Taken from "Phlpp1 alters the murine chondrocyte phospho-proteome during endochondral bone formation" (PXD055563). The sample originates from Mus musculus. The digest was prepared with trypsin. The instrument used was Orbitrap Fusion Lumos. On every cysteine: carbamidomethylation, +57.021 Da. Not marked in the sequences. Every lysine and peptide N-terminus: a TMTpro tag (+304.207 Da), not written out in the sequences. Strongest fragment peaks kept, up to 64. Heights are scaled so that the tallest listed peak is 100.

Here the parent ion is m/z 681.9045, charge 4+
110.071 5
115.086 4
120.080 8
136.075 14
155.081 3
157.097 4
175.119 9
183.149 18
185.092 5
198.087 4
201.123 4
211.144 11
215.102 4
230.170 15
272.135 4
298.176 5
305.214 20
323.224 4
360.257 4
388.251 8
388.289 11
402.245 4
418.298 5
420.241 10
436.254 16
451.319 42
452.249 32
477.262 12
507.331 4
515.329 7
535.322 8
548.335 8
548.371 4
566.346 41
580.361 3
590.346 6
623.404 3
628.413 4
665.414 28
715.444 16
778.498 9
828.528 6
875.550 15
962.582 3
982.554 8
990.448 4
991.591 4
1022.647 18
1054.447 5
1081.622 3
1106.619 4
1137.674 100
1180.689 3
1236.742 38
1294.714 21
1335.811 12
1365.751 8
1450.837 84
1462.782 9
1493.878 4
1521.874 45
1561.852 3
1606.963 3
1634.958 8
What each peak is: 451.319 is y1 | 566.346 is y2 | 665.414 is y3 | 778.498 is y4 | 875.550 is y5 | 962.582 is y6 | 420.241 is b1 | 477.262 is b2 | 590.346 is b3 | 1022.647 is b4 | 1137.674 is b5 | 1236.742 is b6 | 1335.811 is b7 | 1450.837 is b8 | 1521.874 is b9 | 1634.958 is b10 | 548.335 is y2-H2O | 1493.878 is a9 | 1606.963 is a10 | 157.097 is internal-SP-CO | 183.149 is internal-PL-CO | 185.092 is internal-SP | 211.144 is internal-PL | 215.102 is internal-DV | 298.176 is internal-SPL | 305.214 is cleaved tag
ID: DGLKDVVDALQSPLVDK
Probability: 0.99
Modifications: only the fixed ones
Mass error: -0.1 ppm
Bonds covered: 16 of 16
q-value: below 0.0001
From protein: Acyl-coenzyme A thioesterase 1 (Acot1, O55137)
Taxon: Mus musculus